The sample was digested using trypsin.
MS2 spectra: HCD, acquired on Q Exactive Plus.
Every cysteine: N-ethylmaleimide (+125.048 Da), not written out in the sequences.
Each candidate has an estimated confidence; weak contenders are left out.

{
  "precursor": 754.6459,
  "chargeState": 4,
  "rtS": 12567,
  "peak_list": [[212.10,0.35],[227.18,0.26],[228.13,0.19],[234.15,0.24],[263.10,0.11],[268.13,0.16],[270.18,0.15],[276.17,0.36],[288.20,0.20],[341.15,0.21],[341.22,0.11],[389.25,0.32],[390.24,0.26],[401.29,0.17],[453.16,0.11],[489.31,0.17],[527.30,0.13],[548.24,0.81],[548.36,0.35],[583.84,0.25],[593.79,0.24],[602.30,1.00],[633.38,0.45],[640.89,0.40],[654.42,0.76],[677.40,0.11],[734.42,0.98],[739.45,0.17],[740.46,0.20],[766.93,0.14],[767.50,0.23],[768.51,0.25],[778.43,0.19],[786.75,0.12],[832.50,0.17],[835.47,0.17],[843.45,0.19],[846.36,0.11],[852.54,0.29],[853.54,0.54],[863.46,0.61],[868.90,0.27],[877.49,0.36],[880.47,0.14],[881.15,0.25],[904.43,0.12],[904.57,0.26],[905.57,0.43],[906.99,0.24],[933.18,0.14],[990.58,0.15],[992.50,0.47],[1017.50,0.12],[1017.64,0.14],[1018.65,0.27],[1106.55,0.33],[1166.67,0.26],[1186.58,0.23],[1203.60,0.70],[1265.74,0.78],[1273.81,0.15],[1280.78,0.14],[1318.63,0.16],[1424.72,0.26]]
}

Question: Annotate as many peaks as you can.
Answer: y2+ +IR 288.20, y3+ +I 401.29, y4+ +F 548.36, y5+ +E 677.40, y6+ +G 734.42, y7+ +E 863.46, y8+ +E 992.50, y9+ +N 1106.55, y10+ +P 1203.60, y10++ 602.30, y11+ +D 1318.63, b2+ +FK 276.17, b3+ +L 389.25, b9++ 527.30, b10+ +I 1166.67, b10++ 583.84, b11+ +V 1265.74, b11++ 633.38, b16++ 906.99, y10-NH3+ 1186.58, y10-NH3++ 593.79, b14-H2O++ 766.93, internal PN 212.10, internal LI 227.18, internal FD 263.10, internal PNE 341.15, internal YLI 390.24, internal YLIV 489.31, internal PSTFD 548.24

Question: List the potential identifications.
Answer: FKLPPGHYLIVPSTFDPNEEGEFIIR 0.99

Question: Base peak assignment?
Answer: The ion y10++ accounts for m/z 602.30: the last 10 residues (PNEEGEFIIR), charge 2+.